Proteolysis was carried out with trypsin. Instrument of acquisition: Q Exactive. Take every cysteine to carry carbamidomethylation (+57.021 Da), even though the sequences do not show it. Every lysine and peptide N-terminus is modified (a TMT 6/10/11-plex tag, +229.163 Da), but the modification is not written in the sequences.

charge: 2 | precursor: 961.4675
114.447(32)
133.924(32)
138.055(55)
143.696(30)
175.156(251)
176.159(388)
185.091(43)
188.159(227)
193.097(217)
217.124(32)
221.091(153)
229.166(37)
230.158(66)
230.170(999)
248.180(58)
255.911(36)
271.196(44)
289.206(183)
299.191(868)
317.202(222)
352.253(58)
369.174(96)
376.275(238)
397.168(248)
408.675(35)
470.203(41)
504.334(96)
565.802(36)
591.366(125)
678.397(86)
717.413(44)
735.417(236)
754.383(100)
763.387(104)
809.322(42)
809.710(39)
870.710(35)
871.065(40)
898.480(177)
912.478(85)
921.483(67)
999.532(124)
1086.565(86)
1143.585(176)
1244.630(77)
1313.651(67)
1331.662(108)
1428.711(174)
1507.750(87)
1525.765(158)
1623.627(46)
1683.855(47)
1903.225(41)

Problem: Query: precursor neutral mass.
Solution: 1920.920 Da, where the mass equals 2 times (m/z − 1.00728).

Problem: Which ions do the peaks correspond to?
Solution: 376.275 -> y(1), 504.334 -> y(2), 591.366 -> y(3), 678.397 -> y(4), 735.417 -> y(5), 898.480 -> y(6), 999.532 -> y(7), 1086.565 -> y(8), 1143.585 -> y(9), 1244.630 -> y(10), 1331.662 -> y(11), 1428.711 -> y(12), 1525.765 -> y(13), 763.387 -> y(13) 2+, 397.168 -> b(1), 717.413 -> y(5)-H2O, 1313.651 -> y(11)-H2O, 1507.750 -> y(13)-H2O, 754.383 -> y(13)-H2O 2+, 369.174 -> a(1), 912.478 -> prec-H3PO4 2+, 230.170 -> tag ion

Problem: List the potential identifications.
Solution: S[Phospho]PPSTGSTYGSSQK (confidence 99%)

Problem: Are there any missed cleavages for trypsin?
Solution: It has none.

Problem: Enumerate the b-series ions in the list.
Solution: b1.

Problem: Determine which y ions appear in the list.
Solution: y1, y2, y3, y4, y5, y6, y7, y8, y9, y10, y11, y12 and y13.

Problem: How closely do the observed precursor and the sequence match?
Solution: Error in ppm: -1.6 (calculated m/z 961.4691).